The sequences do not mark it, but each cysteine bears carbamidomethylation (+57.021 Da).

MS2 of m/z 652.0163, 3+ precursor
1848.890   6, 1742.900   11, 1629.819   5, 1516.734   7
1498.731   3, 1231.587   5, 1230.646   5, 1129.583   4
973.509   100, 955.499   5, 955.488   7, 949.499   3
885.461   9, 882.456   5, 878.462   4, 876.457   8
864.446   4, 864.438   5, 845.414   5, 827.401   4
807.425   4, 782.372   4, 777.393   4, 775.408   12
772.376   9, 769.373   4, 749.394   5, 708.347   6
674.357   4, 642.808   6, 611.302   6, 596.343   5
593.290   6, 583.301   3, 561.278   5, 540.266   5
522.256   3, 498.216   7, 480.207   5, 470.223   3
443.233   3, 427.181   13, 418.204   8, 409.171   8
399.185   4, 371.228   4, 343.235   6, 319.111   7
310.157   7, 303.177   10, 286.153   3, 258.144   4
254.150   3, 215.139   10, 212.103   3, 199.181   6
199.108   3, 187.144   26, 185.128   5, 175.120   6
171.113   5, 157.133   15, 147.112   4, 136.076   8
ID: ALN[-17.0265]DTIITGVPTTINYHK 70%
Neutral mass: 1953.027 Da
Interpreted peaks:
136.076  immonium Y
147.112  y1
157.133  a2
171.113  internal-PT-28
185.128  b2
187.144  internal-TI-28
199.108  internal-PT
215.139  internal-TI
254.150  a3
258.144  internal-TGV
371.228  internal-ITGV
427.181  internal-LN[-17.0265]DT
470.223  a5
480.207  b5-18
498.216  b5
561.278  y4
593.290  b6-18
611.302  b6
674.357  y5
775.408  y6
807.425  b8-18
864.446  b9-18
876.457  y7
882.456  b9
885.461  y16(2+)
955.499  y8-18
973.509  y8
1230.646  y11

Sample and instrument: Sample from Arabidopsis thaliana. Conditions of this sample: strain: Col-0; material: root; treatment: biotin 150 µM, 1 h; extract: streptavidin pull-down of biotinylated proteins. The proteins had been digested by trypsin. Instrument of acquisition: Q Exactive HF. The peak lists were processed by MaxQuant, which moves fragments of known charge to their 1+ m/z.